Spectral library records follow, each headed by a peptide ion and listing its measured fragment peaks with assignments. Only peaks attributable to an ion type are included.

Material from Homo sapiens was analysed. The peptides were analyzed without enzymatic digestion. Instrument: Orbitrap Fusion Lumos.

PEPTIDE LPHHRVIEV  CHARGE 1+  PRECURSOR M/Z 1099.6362
110.071; 14 = immonium H
235.118; 8 = internal-PH
247.129; 6 = y2
275.125; 26 = internal-HH
294.167; 6 = internal-HR
348.201; 12 = b3
372.177; 6 = internal-PHH
431.226; 8 = internal-HHR
457.266; 9 = a4
485.262; 22 = b4
598.355; 10 = y5-NH3
615.382; 22 = y5
624.336; 21 = b5-NH3
641.362; 35 = b5
712.437; 17 = a6
723.404; 38 = b6-NH3
735.414; 28 = y6-NH3
740.430; 16 = b6
752.440; 47 = y6
825.519; 15 = a7
836.488; 22 = b7-NH3
853.514; 18 = b7
872.472; 38 = y7-NH3
889.499; 41 = y7
954.562; 27 = a8
964.546; 6 = b8-H2O
965.530; 18 = b8-NH3
969.526; 11 = y8-NH3
982.556; 73 = b8
986.553; 16 = y8
1081.624; 100 = precursor-H2O
1082.608; 76 = precursor-NH3
Conf.: 0.99

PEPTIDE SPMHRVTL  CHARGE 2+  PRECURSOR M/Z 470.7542
104.053; 4 = immonium M
110.071; 2 = immonium H
132.102; 3 = y1
157.097; 14 = a2
185.092; 10 = b2
201.105; 3 = internal-PM-CO
229.100; 2 = internal-PM
233.149; 5 = y2
298.121; 5 = b3-H2O
396.698; 2 = b7-NH3++
453.191; 1 = b4
461.749; 7 = precursor-H2O++
462.242; 10 = precursor-NH3++
488.318; 12 = y4
609.292; 11 = b5
621.323; 1 = internal-PMHRV
625.377; 58 = y5
680.366; 5 = a6
708.359; 10 = b6
722.376; 5 = internal-PMHRVT
739.397; 1 = y6-NH3
756.417; 68 = y6
791.396; 9 = b7-H2O
792.382; 3 = b7-NH3
809.407; 18 = b7
835.459; 3 = y7-H2O
853.470; 70 = y7
940.501; 100 = precursor
Conf.: 0.99

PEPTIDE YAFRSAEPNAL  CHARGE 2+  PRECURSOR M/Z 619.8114
120.080; 2 = immonium F
132.102; 3 = y1
136.076; 10 = immonium Y
184.107; 2 = internal-PN-CO
203.139; 7 = y2
207.112; 7 = a2
212.103; 16 = internal-PN
235.107; 5 = b2
283.140; 9 = internal-PNA
397.207; 7 = y4-NH3
413.196; 1 = b7++
414.234; 11 = y4
538.276; 2 = b4
625.306; 1 = b5
696.345; 9 = b6
797.392; 15 = a7
808.365; 1 = b7-NH3
825.388; 100 = b7
857.444; 2 = y8
922.432; 13 = b8
987.488; 3 = y9-NH3
1004.512; 5 = y9
1008.488; 5 = a9
1019.455; 1 = b9-NH3
1036.484; 38 = b9
1075.556; 1 = y10
1079.522; 7 = a10
1107.522; 21 = b10
Conf.: 0.99

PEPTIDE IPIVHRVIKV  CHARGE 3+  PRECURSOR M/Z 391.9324
110.071; 10 = immonium H
118.086; 4 = y1
183.149; 42 = a2
211.143; 21 = b2
246.181; 8 = y2
614.434; 5 = y5
702.444; 13 = internal-PIVHRV
751.489; 53 = y6
787.527; 5 = a7
815.527; 29 = b7
850.561; 79 = y7
963.645; 44 = y8
1043.672; 6 = y9-NH3
1060.696; 100 = y9
Conf.: 0.99